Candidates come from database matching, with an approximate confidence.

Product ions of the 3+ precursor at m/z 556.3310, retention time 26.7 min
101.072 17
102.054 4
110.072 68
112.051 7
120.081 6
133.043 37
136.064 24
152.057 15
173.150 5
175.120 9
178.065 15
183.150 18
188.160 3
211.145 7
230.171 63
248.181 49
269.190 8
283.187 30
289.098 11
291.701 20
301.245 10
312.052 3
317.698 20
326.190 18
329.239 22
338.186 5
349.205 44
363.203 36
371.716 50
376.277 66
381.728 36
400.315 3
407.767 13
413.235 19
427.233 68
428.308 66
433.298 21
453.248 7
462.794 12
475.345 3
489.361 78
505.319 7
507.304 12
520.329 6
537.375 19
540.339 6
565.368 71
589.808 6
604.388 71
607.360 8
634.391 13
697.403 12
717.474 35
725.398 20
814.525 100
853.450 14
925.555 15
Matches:
#1 [TMT6plex]-VVHC[Carbamidomethyl]QPLDLK[TMT6plex] | confident
PTMs: a TMT 6/10/11-plex tag on the N-terminus, carbamidomethylation on C4 and a TMT 6/10/11-plex tag on K10
Elemental formula: C69[13C]8H129N17[15N]2O19S
Monoisotopic mass: 1665.9642 Da
Backbone bonds with an ion: 9 of 9
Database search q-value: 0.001
From protein: Protein sprouty homolog 4 (SPRY4, Q9C004)
Residues: 135-144
Taxon: Homo sapiens
Assignments: 376.277 y1+ | 489.361 y2+ | 604.388 y3+ | 717.474 y4+ | 814.525 y5+ | 407.767 y5++ | 329.239 b1+ | 428.308 b2+ | 565.368 b3+ | 283.187 b3++ | 725.398 b4+ | 363.203 b4++ | 853.450 b5+ | 427.233 b5++ | 925.555 y6-NH3+ | 462.794 y6-H2O++ | 301.245 a1+ | 400.315 a2+ | 537.375 a3+ | 697.403 a4+ | 183.150 int(PL-CO) | 211.145 int(PL) | 289.098 int(C[Carbamidomethyl]Q) | 101.072 imm(Q) | 110.072 imm(H) | 133.043 imm(C(cam)) | 230.171 intact tag

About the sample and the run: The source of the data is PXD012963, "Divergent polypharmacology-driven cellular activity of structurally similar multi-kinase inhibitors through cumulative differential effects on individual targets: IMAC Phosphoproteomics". Material from Homo sapiens was analysed. The study compares two structurally related multi-kinase inhibitors, foretinib and cabozantinib, in lung cancer cells to explain their different anticancer activity. This dataset holds IMAC phosphoproteomics of H1155 cells treated with either drug or DMSO in duplicate, with all six samples combined in one TMT 6-plex pool and split into fractions. Sample conditions: strain: NCI-H1155; material: cells; health: lung cancer cell line; dose: 1 µM; time: 3 h; extract: IMAC phosphopeptide enrichment; tmt channels: DMSO vehicle, foretinib, cabozantinib (duplicates each). The peptides result from digestion with trypsin. Spectra were acquired on Q Exactive.